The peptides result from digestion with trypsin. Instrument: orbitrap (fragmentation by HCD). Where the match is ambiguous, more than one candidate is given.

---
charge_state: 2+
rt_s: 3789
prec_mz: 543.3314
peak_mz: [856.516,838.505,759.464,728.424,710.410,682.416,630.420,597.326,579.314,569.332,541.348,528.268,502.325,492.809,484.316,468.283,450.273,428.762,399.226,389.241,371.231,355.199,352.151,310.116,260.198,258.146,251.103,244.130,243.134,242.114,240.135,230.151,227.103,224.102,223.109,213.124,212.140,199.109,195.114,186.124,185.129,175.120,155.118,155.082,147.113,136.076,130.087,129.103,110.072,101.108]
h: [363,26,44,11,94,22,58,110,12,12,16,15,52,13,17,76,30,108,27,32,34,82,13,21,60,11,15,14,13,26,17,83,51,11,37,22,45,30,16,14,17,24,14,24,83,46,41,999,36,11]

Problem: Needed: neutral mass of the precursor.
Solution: Neutral mass: 1084.648 Da; formula: (m/z − 1.00728) × 2.

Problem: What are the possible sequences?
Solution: TKPEKLELK
Estimated confidence: 99%

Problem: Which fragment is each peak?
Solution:
- immonium K, 101.108
- y1-H2O, 129.103
- y1-NH3, 130.087
- y1, 147.113
- b2-H2O, 212.140
- b2-NH3, 213.124
- b2, 230.151
- y2, 260.198
- int. KPE, 355.199
- y3-H2O, 371.231
- y3, 389.241
- y7 2+, 428.762
- int. PEKL, 468.283
- y4-H2O, 484.316
- y8 2+, 492.809
- y4, 502.325
- int. PEKLE, 597.326
- y5, 630.420
- int. PEKLEL, 710.410
- y6, 759.464
- y7-H2O, 838.505
- y7, 856.516

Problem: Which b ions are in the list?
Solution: b2.

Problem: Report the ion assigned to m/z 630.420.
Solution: It is y5 at m/z 630.420: the last 5 residues (KLELK), charge 1+.